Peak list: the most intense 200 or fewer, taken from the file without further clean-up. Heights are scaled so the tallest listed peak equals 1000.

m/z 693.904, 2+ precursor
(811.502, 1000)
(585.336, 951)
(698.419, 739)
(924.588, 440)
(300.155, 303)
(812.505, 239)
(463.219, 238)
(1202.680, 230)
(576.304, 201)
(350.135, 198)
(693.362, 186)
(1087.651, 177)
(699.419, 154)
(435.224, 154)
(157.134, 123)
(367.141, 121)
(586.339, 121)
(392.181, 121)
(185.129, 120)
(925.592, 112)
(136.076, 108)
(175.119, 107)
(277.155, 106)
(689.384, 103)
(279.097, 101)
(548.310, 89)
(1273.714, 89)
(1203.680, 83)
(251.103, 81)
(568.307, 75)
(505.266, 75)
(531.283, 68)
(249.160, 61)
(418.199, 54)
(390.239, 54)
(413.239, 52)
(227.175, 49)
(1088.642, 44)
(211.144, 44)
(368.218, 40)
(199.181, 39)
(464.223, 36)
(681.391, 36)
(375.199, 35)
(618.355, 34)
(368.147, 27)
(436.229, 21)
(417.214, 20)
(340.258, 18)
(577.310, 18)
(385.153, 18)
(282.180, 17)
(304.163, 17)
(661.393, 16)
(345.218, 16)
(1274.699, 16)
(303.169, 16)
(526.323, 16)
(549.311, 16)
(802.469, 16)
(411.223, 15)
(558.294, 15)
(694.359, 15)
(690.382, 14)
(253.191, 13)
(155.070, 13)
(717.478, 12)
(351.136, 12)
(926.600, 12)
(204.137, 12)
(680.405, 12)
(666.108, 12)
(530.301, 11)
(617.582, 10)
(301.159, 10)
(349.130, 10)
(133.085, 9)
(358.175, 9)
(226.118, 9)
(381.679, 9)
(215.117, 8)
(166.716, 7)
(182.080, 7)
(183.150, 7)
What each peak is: 175.119 = y1, 304.163 = y2, 375.199 = y3, 585.336 = y5, 698.419 = y6, 811.502 = y7, 924.588 = y8, 1087.651 = y9, 1202.680 = y10, 1273.714 = y11, 185.129 = b2, 300.155 = b3, 463.219 = b4, 576.304 = b5, 689.384 = b6, 802.469 = b7, 358.175 = y3-NH3, 568.307 = y5-NH3, 680.405 = y6-H2O, 681.391 = y6-NH3, 558.294 = b5-H2O, 157.134 = a2, 435.224 = a4, 548.310 = a5, 661.393 = a6, 183.150 = internal LP-CO, 199.181 = internal LL-CO, 211.144 = internal LP, 227.175 = internal LL, 249.160 = internal YL-CO, 251.103 = internal DY-CO, 277.155 = internal YL, 279.097 = internal DY, 282.180 = internal PLA, 340.258 = internal LLL, 350.135 = internal ADY, 390.239 = internal YLL, 392.181 = internal DYL, 411.223 = internal PLAE, 505.266 = internal DYLL, 136.076 = Imm-Y, 301.159 = b3 iso1, 351.136 = internal ADY iso1, 436.229 = a4 iso1, 464.223 = b4 iso1, 549.311 = a5 iso1, 577.310 = b5 iso1, 586.339 = y5 iso1, 690.382 = b6 iso1, 699.419 = y6 iso1, 812.505 = y7 iso1, 925.592 = y8 iso1, 926.600 = y8 iso2, 1203.680 = y10 iso1
Ranking:
- IADYLLLPLAER [99%]
Modified residues: none; Molecular formula: C65H107N15O18; Bond coverage: 10 of 11; From protein: Tribbles homolog 1 (TRIB1, Q96RU8); Protein's organism: Homo sapiens

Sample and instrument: The sample under study is from Homo sapiens. The protease here was trypsin. The fragments were produced by HCD.